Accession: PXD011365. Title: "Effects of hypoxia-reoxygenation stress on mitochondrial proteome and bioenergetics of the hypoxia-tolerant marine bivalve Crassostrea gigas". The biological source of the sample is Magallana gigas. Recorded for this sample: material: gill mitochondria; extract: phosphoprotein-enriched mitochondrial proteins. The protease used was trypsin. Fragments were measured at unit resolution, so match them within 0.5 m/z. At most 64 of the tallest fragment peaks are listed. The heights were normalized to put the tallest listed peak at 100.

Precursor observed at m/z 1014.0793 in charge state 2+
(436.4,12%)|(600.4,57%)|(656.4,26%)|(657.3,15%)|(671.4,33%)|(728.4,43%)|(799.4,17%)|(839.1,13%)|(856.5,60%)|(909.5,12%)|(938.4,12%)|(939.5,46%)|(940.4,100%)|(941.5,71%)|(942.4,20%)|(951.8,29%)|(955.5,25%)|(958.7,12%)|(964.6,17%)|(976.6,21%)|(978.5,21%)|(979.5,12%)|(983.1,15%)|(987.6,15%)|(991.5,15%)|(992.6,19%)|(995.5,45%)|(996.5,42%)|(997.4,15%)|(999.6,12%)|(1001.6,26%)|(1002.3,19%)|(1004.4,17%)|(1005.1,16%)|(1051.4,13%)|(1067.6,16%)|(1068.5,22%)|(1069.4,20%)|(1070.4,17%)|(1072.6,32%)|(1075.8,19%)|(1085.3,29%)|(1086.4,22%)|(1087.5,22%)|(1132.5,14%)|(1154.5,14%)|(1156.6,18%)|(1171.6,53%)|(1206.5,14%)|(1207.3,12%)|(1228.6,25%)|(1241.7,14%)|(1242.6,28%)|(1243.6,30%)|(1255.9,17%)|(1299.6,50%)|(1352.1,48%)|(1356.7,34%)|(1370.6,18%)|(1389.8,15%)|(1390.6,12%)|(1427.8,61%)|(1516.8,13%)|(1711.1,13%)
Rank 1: LVQIEYALAAVGAGAPSVGIK [high]
Modifications: none
Share of listed intensity explained: 35%
Bond coverage: 8 of 20
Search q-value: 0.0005
Measured neutral mass: 2026.144 Da
Residues whose order the peaks leave open: L1-A9, P16-V18, G19-K21
Peaks accounted for: 436.4 (b4-H2O); 600.4 (y6); 671.4 (y7); 728.4 (y8); 799.4 (y9 or b7-H2O); 856.5 (y10); 955.5 (y11); 1001.6 (b9); 1005.1 (p-H2O++); 1072.6 (b10); 1154.5 (b11-NH3); 1171.6 (b11); 1228.6 (b12); 1299.6 (b13); 1356.7 (b14); 1427.8 (b15); 1711.1 (b18)